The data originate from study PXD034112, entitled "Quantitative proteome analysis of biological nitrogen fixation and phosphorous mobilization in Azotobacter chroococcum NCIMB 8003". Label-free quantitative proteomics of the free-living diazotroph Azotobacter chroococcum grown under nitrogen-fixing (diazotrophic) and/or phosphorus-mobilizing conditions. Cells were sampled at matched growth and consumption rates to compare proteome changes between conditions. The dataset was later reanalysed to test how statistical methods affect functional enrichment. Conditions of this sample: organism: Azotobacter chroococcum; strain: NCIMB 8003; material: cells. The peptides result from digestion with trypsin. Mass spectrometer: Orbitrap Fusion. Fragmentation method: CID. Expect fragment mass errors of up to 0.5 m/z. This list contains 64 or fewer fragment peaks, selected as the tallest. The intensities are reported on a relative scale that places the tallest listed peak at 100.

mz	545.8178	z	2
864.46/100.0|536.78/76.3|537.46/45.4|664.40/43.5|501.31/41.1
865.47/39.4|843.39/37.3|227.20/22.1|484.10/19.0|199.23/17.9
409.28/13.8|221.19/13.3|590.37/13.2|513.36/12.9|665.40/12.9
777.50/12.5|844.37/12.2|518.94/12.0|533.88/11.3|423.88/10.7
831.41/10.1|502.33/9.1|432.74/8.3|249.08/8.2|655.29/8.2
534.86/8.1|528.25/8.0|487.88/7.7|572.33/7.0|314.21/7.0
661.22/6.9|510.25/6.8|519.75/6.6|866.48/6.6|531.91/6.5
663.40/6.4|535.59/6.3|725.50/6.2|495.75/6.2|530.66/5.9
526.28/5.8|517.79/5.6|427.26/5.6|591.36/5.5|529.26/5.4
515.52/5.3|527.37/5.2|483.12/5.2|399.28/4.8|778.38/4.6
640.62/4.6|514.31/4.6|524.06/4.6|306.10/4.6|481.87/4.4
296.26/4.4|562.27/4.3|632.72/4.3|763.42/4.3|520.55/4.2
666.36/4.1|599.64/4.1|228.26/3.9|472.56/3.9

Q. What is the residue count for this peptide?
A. Residue count: 9.

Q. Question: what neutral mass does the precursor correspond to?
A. Applying (m/z − 1.00728) × 2 yields 1089.621 Da.

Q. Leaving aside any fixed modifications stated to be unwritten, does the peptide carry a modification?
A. Nope.

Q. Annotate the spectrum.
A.
ion	m/z
a2	199.23
b2	227.20
b3-H2O	296.26
b3	314.21
a4	399.28
b4-H2O	409.28
y7-H2O++	423.88
b4	427.26
y7++	432.74
y4	501.31
y4 isotope	502.33
p-H2O++	536.78
b5-H2O	572.33
b5	590.37
b5 isotope	591.36
y5	664.40
y5 isotope	665.40
y6	777.50
y6 isotope	778.38
y7	864.46
y7 isotope	865.47

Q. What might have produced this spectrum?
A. {"LLSLYPQEK": 0.99}

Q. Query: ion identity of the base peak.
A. m/z 864.46 corresponds to y7, i.e. the last 7 residues (SLYPQEK), charge 1+.

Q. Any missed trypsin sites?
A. None were missed.

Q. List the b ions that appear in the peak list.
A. b2, b3, b4 and b5.